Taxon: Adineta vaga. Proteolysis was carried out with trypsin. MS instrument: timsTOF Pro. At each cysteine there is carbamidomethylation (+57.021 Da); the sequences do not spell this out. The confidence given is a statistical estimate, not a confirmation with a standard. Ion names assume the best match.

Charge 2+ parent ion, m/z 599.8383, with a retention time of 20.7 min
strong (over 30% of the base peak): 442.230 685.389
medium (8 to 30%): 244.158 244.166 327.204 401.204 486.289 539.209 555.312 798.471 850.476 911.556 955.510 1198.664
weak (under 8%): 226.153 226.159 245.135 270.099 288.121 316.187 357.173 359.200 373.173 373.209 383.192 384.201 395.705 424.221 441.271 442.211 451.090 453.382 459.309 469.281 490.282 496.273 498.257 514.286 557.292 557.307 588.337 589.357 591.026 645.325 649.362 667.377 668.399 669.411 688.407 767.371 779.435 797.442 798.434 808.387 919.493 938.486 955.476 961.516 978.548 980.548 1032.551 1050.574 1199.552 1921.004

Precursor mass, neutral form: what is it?
Neutral mass: 1197.662 Da; formula: (m/z − 1.00728) × 2.

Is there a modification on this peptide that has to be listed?
No, none.

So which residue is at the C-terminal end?
The residue is lysine (K).

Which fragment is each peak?
m/z 244.166: y2 +PK
m/z 588.337: y5 +TKD
m/z 685.389: y6 +P
m/z 798.471: y7 +I
m/z 911.556: y8 +L
m/z 288.121: b3 +GTE
m/z 401.204: b4 +L
m/z 514.286: b5 +I
m/z 955.510: b9
m/z 469.281: y4-18
m/z 667.377: y6-18
m/z 383.192: b4-18
m/z 496.273: b5-18
m/z 938.486: b9-17
m/z 373.209: a4
m/z 486.289: a5
m/z 1198.664: prec
m/z 327.204: int. PTK
m/z 442.230: int. PTKD

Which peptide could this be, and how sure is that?
GTELIPTKDPK
How sure: high

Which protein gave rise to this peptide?
glutathione transferase (EDS130_LOCUS30784, A0A815DYF0, Adineta ricciae), residues 88 to 98; the same sequence is also encoded elsewhere (other genes: 1).

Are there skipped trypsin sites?
Missed cleavages: 1; C-terminal to K8.

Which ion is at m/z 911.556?
m/z 911.556 corresponds to y8, i.e. the last 8 residues (LIPTKDPK), charge 1+.